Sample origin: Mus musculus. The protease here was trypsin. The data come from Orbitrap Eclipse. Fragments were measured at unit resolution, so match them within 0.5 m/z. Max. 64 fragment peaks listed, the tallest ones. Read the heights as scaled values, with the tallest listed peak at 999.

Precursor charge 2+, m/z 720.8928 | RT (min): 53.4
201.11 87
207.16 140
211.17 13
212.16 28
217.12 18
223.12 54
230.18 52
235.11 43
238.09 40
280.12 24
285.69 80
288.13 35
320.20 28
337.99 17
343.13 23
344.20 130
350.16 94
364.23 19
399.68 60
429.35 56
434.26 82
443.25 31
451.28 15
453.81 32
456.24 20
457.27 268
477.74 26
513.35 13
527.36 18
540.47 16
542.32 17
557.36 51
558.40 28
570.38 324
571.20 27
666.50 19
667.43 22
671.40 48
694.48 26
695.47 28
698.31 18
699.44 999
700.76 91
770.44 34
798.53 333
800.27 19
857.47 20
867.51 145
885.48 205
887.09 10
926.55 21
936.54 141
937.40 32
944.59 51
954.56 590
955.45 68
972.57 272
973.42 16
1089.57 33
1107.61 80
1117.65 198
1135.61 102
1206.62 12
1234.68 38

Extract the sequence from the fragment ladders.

With a charge of 2+, the precursor at m/z 720.8928 amounts to 1439.771 Da as a neutral molecule.

b ladder from the N-terminus, baseline proton = 1.007:
b1 344.20: +343.19 = N with the terminal +229.16
b2 457.27: +113.07 = L/I
b3 570.38: +113.11 = L/I
b4 699.44: +129.06 = E
b5 798.53: +99.09 = V
b6 885.48: +86.95 = S
b7 972.57: +87.09 = S
b8 1135.61: +163.04 = Y
b9 1234.68: +99.07 = V
What is left from the last b ion to MH+ less water: 188.09 = perhaps G + M, or S + T (order unknown)

The steps fix [+229.1629]-NLLEVSSYV[188.09], where a mass stands for residues that they leave open. L is written for L/I.

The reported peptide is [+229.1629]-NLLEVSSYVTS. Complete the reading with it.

- TS: calculated 188.080, observed 188.09
Peptide mass: 1439.771 Da (calculated).

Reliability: 0.99
Annotation: y2 207.16, y3-H2O 288.13, b1 344.20, a2 429.35, b2 457.27, b3 570.38, b3 M+1 571.20, a4 671.40, b4 699.44, a5 770.44, b5 798.53, b6-H2O 867.51, b6 885.48, a7 944.59, b7-H2O 954.56, b7 972.57, b7 M+1 973.42, a8 1107.61, b8-H2O 1117.65, b8 1135.61, b9 1234.68